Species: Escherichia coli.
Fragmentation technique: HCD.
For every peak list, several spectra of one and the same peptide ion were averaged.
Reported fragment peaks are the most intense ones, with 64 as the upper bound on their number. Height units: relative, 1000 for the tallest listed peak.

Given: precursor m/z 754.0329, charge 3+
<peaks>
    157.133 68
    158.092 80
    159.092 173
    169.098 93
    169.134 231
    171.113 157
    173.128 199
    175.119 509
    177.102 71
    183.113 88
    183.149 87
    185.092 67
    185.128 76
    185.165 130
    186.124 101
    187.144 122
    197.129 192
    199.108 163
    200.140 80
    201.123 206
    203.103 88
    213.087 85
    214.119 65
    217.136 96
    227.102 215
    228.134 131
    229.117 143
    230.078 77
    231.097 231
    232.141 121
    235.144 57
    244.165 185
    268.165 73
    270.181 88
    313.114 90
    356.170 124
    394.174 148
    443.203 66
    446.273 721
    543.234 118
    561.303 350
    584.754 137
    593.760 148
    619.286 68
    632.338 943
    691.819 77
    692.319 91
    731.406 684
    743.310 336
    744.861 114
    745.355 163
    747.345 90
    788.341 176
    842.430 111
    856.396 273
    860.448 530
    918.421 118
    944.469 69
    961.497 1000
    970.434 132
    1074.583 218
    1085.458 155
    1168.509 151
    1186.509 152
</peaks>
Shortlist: {"FAHSN[+0.9840]GQLNDTLTEVADGTLR": "possible", "FAHSNGQ[+0.9840]LNDTLTEVADGTLR": "possible"}
Organism: Escherichia coli
Ions assigned under the best match: 175.12 (y1), 446.27 (y4), 561.30 (y5), 632.34 (y6), 731.41 (y7), 860.45 (y8), 961.50 (y9), 1074.58 (y10), 356.17 (b3), 443.20 (b4), 743.31 (b7), 856.40 (b8), 970.43 (b9), 1085.46 (b10), 543.23 (b10(2+)), 1186.51 (b11), 593.76 (b11(2+)), 158.09 (y1-NH3), 186.12 (y3-H2O(2+)), 842.43 (y8-H2O), 944.47 (y9-NH3), 1168.51 (b11-H2O), 584.75 (b11-H2O(2+)), 691.82 (b13-H2O(2+)), 692.32 (b13-NH3(2+)), 171.11 (internal VA), 200.14 (internal LN-CO), 201.12 (internal EV-CO), 203.10 (internal TE-CO), 213.09 (internal TE-H2O), 228.13 (internal LN), 229.12 (internal EV), 230.08 (internal ND), 231.10 (internal TE)